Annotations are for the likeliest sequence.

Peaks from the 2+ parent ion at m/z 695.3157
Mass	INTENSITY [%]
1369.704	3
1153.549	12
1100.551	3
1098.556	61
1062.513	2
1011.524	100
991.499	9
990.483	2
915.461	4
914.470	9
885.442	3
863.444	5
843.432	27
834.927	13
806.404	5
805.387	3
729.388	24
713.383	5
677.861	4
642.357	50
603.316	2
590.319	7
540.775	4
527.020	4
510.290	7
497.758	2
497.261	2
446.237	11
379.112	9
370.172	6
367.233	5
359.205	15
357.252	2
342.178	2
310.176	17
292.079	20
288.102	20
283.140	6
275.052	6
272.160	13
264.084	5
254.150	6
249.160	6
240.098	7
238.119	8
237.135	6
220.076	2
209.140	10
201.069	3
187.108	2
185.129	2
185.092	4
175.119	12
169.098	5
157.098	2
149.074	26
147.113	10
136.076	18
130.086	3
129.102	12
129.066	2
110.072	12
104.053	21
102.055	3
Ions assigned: 175.119 y1, 359.205 y3, 446.237 y4, 642.357 y6, 729.388 y7, 843.432 y8, 914.470 y9, 1011.524 y10, 1098.556 y11, 292.079 b2, 379.112 b3, 342.178 y3-NH3, 497.261 y10-H2O++, 540.775 y11-H2O++, 264.084 a2, 157.098 int(SP-CO), 169.098 int(PA), 185.092 int(SP), 187.108 int(VS), 283.140 int(PAN), 370.172 int(SPAN), 104.053 immonium M, 497.758 y10-H2O++ isotope
Peptide matches:
1. MC[Carbamidomethyl]SPANSPVSPSR - confident, 99%
Molecular formula: C55H92N18O20S2
Theoretical neutral mass: 1388.6177 Da
Backbone bonds with an ion: 9 of 12
Species: Trypanosoma brucei
Measured neutral mass: 1388.617 Da
Order not fixed by the main ion series: M1-C2, P8-V9, P11-S12

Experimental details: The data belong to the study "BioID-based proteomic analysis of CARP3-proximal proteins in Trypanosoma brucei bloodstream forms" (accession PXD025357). Origin (species): Trypanosoma brucei. Experimental condition: material: cells; time: bloodstream form. For digestion, trypsin was used. The instrument was Q Exactive. Multiply charged fragments may be listed at their singly charged m/z, since the data were charge-deconvoluted.